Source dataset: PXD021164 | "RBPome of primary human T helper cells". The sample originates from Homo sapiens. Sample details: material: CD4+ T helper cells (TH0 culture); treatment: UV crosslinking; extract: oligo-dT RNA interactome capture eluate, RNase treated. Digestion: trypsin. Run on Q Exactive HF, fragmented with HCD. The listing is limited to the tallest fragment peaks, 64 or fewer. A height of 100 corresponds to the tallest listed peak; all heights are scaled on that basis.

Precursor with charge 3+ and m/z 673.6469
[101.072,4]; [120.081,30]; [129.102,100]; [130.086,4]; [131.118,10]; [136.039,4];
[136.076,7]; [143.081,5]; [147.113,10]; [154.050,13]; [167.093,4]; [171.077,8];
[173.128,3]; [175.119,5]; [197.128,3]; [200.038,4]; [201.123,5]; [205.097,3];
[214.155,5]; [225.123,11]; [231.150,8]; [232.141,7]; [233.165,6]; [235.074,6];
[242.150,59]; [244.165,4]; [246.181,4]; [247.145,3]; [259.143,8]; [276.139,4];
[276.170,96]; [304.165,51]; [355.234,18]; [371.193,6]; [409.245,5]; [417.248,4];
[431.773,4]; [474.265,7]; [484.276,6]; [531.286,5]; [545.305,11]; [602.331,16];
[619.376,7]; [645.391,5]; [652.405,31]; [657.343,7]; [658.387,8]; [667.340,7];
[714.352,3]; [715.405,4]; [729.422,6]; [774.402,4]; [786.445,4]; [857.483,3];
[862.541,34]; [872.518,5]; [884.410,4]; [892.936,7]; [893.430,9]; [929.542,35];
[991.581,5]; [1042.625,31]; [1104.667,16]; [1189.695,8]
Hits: {"SM[Oxidation]DELNH[Carbamidomethyl]DFQALALEGR": 0.30, "SM[Oxidation]DELNHD[Carbamidomethyl]FQALALEGR": 0.10, "anything else": 0.60}
Identified fragments, taking the likeliest candidate:
101.072 Q immonium
120.081 F immonium
171.077 b(2)-CH4SO+
175.119 y(1)+
232.141 y(2)+
235.074 b(2)+
474.265 y(4)+
545.305 y(5)+
657.343 y(11)++
658.387 y(6)+
714.352 y(12)++
729.422 y(7)+
857.483 y(8)+
884.410 y(15)-NH3++
892.936 y(15)++
893.430 y(15)++ isotope